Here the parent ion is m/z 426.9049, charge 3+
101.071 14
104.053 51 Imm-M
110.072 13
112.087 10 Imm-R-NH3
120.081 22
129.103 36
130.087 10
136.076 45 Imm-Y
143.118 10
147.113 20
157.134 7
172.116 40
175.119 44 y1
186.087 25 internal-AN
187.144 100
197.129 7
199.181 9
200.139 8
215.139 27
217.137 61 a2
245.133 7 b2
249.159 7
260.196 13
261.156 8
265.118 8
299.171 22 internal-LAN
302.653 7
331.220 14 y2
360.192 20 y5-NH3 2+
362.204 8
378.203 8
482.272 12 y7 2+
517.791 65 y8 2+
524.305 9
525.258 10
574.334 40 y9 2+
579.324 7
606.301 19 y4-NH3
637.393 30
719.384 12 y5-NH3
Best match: MLANLLYERR
Assignment confidence: 99%
Modifications: none
Elemental formula: C56H95N17O15S
Share of listed intensity explained: 50%
Cleavages seen: 5 of 9
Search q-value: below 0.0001
Source protein: Proteasome subunit beta (EmuJ_001064900, A0A068YL23)
Organism: Echinococcus multilocularis

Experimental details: Sample from Echinococcus multilocularis. Sample details: material: metacestode vesicle tissue; method: nanoLC C18, Q Exactive, data-dependent label-free. Enzyme: trypsin. The fragmentation method was HCD.